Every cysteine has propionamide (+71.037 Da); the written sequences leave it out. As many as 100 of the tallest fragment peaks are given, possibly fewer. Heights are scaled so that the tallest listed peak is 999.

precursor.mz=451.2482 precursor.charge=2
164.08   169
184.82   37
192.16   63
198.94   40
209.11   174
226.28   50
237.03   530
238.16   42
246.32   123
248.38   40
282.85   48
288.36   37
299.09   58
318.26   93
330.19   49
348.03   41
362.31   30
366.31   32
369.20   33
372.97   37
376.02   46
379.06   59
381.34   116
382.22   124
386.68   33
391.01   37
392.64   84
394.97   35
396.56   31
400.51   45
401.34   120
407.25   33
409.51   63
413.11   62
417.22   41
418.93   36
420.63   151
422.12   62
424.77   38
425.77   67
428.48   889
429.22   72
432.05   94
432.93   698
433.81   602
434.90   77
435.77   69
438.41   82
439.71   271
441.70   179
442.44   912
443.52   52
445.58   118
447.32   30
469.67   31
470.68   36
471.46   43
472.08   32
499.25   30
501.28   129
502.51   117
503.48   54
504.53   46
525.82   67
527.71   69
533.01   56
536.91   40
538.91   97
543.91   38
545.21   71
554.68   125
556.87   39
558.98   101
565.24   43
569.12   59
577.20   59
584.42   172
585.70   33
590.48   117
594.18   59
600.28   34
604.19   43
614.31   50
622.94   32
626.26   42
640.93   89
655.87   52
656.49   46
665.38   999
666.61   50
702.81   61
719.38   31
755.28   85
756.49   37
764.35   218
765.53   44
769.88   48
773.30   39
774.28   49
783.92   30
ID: HVYAIGNK
Posterior probability: 0.99
Modifications: none
Molecular formula: C41H64N12O11
Monoisotopic mass: 900.4818 Da
Cleavages seen: 4 of 7
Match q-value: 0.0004
Source protein: Carbon monoxide dehydrogenase (CPZ25_018710, A0A4P9CC58)
Organism: Eubacterium maltosivorans
Order taken from the database: Y3-I5, G6-N7
Annotation:
318.26,y3
665.38,y6
764.35,y7
237.03,b2
584.42,b5
755.28,b7
382.22,b3-H2O
209.11,a2
442.44,p-H2O 2+
765.53,y7 13C

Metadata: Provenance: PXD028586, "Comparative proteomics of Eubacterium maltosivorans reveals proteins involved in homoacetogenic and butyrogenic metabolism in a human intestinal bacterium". Sample organism: Eubacterium maltosivorans. Eubacterium maltosivorans, a human intestinal acetogen, was grown on lactate plus acetate, on H2/CO2, or on glucose to find proteins involved in lactate use and in the Wood-Ljungdahl pathway. Cell proteomes from each growth condition (three biological replicates each) were compared. Conditions of this sample: material: cells; time: late exponential phase. Enzymatic digestion was performed using trypsin. Acquired on LTQ Orbitrap with CID. MS2 resolution: low (0.5 m/z tolerance).